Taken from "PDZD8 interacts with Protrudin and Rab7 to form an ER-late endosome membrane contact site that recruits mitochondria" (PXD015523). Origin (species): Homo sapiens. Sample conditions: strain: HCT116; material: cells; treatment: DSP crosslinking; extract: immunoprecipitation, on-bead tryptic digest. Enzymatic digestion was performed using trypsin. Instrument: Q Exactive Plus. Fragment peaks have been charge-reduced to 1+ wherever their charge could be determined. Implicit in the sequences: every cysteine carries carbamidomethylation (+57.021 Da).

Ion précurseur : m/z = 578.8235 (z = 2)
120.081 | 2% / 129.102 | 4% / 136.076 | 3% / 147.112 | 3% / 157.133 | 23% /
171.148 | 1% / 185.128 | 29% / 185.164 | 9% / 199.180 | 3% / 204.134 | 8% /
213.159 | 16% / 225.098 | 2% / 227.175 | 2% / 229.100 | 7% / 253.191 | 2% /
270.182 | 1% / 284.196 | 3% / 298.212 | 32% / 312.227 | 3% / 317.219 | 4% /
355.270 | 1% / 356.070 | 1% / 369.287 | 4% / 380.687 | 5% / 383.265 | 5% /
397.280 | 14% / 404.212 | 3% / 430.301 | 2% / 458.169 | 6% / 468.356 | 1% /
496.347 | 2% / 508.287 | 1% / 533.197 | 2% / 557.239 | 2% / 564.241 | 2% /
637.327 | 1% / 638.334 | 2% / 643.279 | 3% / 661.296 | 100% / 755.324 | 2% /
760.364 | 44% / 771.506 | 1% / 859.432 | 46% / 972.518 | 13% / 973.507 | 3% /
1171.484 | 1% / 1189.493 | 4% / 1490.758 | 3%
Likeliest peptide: ALIVVPCAEGK (99%)
Mods: only the fixed ones; Molecular formula: C51H89N13O15S; Calculated mass: 1155.6322 Da; Precursor error: +0.2 ppm; Bonds covered: 8 of 10; Observed mass: 1155.632 Da
Peaks accounted for: y6+ = 661.296 | y8+ = 859.432 | y7+ = 760.364 | b3+ = 298.212 | b2+ = 185.128 | a2+ = 157.133 | internal IV = 213.159 | b4+ = 397.280 | y9+ = 972.518 | internal IV-CO = 185.164 | y2+ = 204.134 | internal PCAE = 458.169 | y7++ = 380.687 | a4+ = 369.287 | y1-H2O+ = 129.102 | y6-H2O+ = 643.279 | y4+ = 404.212 | internal LI-CO = 199.180 | internal IVV = 312.227 | y1+ = 147.112 | b5+ = 496.347 | y5+ = 564.241 | internal LI = 227.175 | a5+ = 468.356